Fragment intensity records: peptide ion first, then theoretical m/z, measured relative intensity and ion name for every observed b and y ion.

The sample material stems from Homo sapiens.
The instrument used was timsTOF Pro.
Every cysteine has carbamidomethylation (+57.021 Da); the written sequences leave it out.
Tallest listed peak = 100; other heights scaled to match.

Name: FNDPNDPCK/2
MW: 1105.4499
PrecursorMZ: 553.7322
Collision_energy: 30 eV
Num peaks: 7
262.119 72 b2
307.143 63 y2
404.196 100 y3
519.223 75 y4
730.319 44 y6
800.321 68 b7
845.346 60 y7

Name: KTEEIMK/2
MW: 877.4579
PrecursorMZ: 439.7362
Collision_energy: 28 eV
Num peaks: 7
278.153 67 y2
391.237 65 y3
520.280 100 y4
601.319 48 b5
649.323 58 y5
732.360 26 b6
750.370 41 y6

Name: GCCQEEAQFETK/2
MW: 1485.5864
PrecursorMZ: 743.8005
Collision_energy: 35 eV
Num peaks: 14
248.160 88 y2
377.203 82 y3
378.090 52 b3
506.149 39 b4
524.271 50 y4
635.191 62 b5
652.330 100 y5
723.367 73 y6
764.234 53 b6
835.271 81 b7
852.410 36 y7
981.452 65 y8
1109.511 38 y9
1269.542 41 y10

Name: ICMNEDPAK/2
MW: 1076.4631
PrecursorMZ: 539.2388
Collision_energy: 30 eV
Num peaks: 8
218.150 100 y2
274.122 82 b2
315.203 100 y3
430.230 67 y4
559.272 56 y5
673.315 54 y6
804.356 72 y7
964.386 87 y8